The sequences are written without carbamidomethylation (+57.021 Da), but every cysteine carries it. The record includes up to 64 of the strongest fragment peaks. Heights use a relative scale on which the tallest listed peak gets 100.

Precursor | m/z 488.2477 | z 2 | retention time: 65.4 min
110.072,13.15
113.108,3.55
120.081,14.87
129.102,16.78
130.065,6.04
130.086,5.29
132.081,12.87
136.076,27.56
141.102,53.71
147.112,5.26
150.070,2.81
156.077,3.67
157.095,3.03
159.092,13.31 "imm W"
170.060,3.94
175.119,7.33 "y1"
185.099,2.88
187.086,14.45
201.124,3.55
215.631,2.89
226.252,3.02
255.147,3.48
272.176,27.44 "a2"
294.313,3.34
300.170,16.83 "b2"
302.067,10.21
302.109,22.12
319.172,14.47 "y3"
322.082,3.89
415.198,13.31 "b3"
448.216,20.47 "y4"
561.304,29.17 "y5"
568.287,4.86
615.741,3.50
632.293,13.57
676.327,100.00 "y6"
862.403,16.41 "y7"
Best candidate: LWDIESGR
Reliability: 99%
Runners-up: none in contention
Formula: C43H66N12O14; Share of listed intensity explained: 49%; Backbone bonds with an ion: 6 of 7; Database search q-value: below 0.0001; Observed mass: 974.481 Da; Residues the ladder does not order: S6-G7

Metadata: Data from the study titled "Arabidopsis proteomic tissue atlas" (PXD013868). Taxonomy: Arabidopsis thaliana. Sample conditions: strain: Columbia-0; genotype: wild type. The sample was digested using trypsin. MS/MS on Q Exactive HF, fragmentation by HCD.